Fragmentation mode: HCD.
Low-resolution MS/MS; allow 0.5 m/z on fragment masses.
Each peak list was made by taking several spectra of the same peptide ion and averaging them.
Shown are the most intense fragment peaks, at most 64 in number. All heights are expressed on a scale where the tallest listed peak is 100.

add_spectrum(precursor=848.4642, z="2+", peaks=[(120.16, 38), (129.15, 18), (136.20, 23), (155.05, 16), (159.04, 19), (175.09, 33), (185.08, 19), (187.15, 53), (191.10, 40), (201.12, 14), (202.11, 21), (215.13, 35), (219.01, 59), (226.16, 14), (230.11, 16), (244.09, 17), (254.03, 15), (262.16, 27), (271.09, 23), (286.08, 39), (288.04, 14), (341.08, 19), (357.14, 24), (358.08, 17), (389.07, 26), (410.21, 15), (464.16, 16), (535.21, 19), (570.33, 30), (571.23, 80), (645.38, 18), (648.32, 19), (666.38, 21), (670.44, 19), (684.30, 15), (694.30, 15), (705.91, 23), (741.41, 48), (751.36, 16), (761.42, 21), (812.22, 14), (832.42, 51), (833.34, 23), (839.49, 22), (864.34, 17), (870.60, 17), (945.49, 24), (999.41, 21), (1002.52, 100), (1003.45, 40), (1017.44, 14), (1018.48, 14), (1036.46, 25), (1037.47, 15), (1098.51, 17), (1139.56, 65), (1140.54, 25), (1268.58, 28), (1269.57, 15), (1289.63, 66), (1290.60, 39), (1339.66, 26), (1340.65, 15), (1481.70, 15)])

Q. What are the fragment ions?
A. 175.09: y1, 187.15: a2, 215.13: b2, 286.08: b3, 357.14: b4, 410.21: b5-H2O, 464.16: y4, 535.21: y5, 570.33: y11(2+), 648.32: y6, 666.38: a7, 670.44: y13(2+), 694.30: b7, 705.91: y14(2+), 741.41: y15(2+), 751.36: b8, 761.42: y7, 832.42: y8, 833.34: y8 13C, 839.49: p-H2O(2+), 864.34: b9, 945.49: y9, 1002.52: y10, 1003.45: y10 13C, 1139.56: y11, 1140.54: y11 13C, 1268.58: y12, 1269.57: y12 13C, 1339.66: y13, 1340.65: y13 13C, 1481.70: y15

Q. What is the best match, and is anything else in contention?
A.
1. TIAAAEHGIALLASMAR 99%

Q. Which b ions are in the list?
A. b2, b3, b4, b7, b8 and b9.